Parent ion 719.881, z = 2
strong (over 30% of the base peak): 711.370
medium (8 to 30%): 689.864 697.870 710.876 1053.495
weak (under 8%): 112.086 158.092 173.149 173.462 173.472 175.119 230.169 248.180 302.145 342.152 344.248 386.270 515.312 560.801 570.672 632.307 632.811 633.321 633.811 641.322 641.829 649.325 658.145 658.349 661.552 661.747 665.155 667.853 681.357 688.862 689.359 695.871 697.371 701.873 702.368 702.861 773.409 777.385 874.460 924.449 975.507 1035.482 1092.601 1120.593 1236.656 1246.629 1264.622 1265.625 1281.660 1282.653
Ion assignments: y1 +R at 175.119 | y6 at 649.325 | y7 +Q at 777.385 | y8 +F at 924.449 | y9 +E at 1053.495 | b1 +[TMT6plex]-R at 386.270 | b2 +E at 515.312 | b7 at 1120.593 | b7^2+ at 560.801 | y1-NH3 at 158.092 | y3-NH3 at 302.145 | y9-H2O at 1035.482 | b4-NH3 at 773.409 | b5-NH3 at 874.460 | b6-NH3 at 975.507 | b9-H2O at 1246.629 | a7 at 1092.601 | p-H2O^2+ at 710.876 | p-NH3^2+ at 711.370 | imm R-NH3 at 112.086 | intact tag at 230.169
Leading candidate: [TMT6plex]-REFQTTQGSR
Estimated probability: 0.99
Modified residues: a TMT 6/10/11-plex tag on the N-terminus | Explained intensity: 59% | Cleavages seen: 6 of 9 | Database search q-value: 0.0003 | Species: Chaetomium thermophilum | Neutral mass: 1437.747 Da | Residues whose order the peaks leave open: T5-Q7, G8-S9

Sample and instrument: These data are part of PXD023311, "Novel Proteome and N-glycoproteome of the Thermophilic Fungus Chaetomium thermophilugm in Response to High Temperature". The biological source of the sample is Thermochaetoides thermophila. The sample: strain: CGMCC 3.17990; material: mycelium; medium: CCM medium; time: 3 days growth; temperature: 30, 50 and 55 °C mixed in one TMT set; fraction: 8. Proteins were cut into peptides with trypsin. Fragmentation: HCD; instrument: Q Exactive Plus.